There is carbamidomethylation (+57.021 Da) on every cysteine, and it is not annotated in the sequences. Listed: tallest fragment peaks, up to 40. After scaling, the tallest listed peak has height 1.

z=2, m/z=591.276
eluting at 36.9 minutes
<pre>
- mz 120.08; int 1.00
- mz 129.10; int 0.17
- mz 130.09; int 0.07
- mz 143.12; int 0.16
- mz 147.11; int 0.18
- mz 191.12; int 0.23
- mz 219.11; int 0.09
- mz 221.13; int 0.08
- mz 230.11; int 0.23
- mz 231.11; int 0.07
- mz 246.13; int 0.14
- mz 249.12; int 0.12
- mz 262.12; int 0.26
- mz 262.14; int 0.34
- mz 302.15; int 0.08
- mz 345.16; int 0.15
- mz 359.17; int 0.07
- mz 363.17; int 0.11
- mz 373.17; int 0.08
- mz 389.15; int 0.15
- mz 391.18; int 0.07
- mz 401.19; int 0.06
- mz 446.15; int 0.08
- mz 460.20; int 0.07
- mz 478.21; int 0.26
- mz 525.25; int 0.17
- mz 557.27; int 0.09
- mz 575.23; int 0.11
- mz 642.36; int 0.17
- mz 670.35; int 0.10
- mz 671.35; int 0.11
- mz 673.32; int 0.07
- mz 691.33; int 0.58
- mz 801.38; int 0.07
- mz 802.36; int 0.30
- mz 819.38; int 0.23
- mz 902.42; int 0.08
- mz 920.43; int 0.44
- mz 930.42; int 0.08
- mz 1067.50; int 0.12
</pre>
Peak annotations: {"147.11": "y1", "262.14": "y2", "391.18": "y3", "478.21": "y4", "691.33": "y6", "819.38": "y7", "920.43": "y8", "1067.50": "y9", "262.12": "b2", "363.17": "b3", "129.10": "y1-H2O", "130.09": "y1-NH3", "373.17": "y3-H2O", "460.20": "y4-H2O", "575.23": "y5-NH3", "673.32": "y6-H2O", "801.38": "y7-H2O", "802.36": "y7-NH3", "401.19": "y7-H2O++", "902.42": "y8-H2O", "525.25": "y9-H2O++", "345.16": "b3-H2O", "221.13": "internal-FT-CO", "230.11": "internal-TQ", "231.11": "internal-FT-H2O", "249.12": "internal-FT", "446.15": "internal-NSED", "120.08": "imm F"}
Likeliest peptide: [+43.0058]-AFTQVNSEDK [99%]
Molecular formula: C49H76N14O20 | Cleavages seen: 8 of 9 | From protein: Large ribosomal subunit protein eL8 (RPL7A, P62424)

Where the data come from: Organism of origin: Homo sapiens. Experimental condition: clinical group: histologically normal; time: adult; material: CD4+ T cells; extract: basic reversed-phase peptide fractionation; method: basic reversed-phase fractionation, LTQ Orbitrap Elite; fraction: 24. Fragment ions were generated by HCD.